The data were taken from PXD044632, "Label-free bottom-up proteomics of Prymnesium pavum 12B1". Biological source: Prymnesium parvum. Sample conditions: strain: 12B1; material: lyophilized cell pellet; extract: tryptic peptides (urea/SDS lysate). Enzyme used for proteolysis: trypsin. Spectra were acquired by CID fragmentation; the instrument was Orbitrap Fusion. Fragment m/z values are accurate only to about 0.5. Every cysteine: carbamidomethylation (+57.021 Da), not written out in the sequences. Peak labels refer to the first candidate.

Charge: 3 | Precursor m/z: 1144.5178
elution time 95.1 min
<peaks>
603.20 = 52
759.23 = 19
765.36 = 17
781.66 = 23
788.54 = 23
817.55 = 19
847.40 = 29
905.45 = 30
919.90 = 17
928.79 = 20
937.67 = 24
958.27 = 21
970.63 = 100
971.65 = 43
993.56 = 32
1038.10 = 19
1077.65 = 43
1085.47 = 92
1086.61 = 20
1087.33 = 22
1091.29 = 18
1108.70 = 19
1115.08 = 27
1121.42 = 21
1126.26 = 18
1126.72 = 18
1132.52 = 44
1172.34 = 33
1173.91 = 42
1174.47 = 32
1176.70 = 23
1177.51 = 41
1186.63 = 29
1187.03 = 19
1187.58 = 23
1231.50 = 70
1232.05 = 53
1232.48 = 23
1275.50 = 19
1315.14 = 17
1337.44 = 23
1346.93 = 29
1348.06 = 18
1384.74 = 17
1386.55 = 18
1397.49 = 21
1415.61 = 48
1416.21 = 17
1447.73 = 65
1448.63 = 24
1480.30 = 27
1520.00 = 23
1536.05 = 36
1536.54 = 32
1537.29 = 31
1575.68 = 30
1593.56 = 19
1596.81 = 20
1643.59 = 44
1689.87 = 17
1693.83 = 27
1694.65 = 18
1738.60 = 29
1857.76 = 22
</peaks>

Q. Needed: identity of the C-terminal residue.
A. That is lysine (K).

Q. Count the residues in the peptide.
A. 30 residues in total.

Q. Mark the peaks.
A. 970.63 [y9] | 1085.47 [y10] | 1231.50 [b21++] | 1447.73 [y13] | 603.20 [y5] | 1415.61 [b25++] | 1643.59 [b29++] | 971.65 [y9 M+1] | 1077.65 [b9] | 1173.91 [b20++] | 1536.05 [b27++] | 1575.68 [y14] | 847.40 [b15++] | 1186.63 [y11] | 1693.83 [b15] | 1448.63 [y13 M+1] | 1176.70 [b10] | 788.54 [y14++] | 1337.44 [b23++] | 928.79 [b16++] | 1086.61 [y10 M+1] | 759.23 [y7] | 817.55 [b7] | 1593.56 [b28++] | 1275.50 [b11] | 1694.65 [b15 M+1] | 919.90 [y16++ or b16-H2O++]

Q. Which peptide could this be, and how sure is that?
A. {"RPSSNCDPYVVTSMVYQTCTDPNGVELDVK": "99%"}

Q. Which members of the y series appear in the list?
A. y5, y7, y9, y10, y11, y13 and y14.